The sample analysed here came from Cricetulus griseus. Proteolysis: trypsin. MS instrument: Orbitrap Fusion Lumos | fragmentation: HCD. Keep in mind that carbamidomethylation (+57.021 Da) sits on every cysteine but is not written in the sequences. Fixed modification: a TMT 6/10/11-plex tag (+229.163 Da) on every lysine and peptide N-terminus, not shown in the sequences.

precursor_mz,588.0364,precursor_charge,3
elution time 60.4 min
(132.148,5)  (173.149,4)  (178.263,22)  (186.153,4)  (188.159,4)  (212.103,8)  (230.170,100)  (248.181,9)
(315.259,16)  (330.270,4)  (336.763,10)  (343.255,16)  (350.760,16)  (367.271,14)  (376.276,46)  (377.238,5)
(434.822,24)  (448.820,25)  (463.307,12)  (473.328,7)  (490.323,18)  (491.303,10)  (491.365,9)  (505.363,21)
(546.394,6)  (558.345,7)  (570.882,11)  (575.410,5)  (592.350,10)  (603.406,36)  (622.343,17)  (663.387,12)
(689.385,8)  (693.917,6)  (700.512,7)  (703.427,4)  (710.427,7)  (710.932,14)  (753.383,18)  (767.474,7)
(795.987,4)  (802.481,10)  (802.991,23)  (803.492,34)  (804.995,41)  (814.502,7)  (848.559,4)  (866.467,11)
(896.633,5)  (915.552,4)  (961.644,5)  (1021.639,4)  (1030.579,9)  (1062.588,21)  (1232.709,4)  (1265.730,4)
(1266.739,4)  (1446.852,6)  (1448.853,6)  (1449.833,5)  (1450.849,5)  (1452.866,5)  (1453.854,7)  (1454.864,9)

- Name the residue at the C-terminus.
  The residue is lysine (K).

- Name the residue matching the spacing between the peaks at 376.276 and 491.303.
  Spacing 115.027 -> asparagine (N) with deamidation, residue mass 115.027.

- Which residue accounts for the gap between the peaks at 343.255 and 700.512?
  Delta = 357.257; match: lysine (K) with a TMT 6/10/11-plex tag (residue mass 357.258).

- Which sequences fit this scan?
  IKPVLMMN(+0.98)K
Probability: 0.99
Close rivals: none

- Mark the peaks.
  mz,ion
230.170,intact tag
315.259,a1
343.255,b1
350.760,b2++
376.276,y1
448.820,b4++
491.303,y2
505.363,b5++
570.882,b6++
622.343,y3
693.917,b8++
700.512,b2
710.427,y8++
753.383,y4
866.467,y5
896.633,b4
1062.588,y7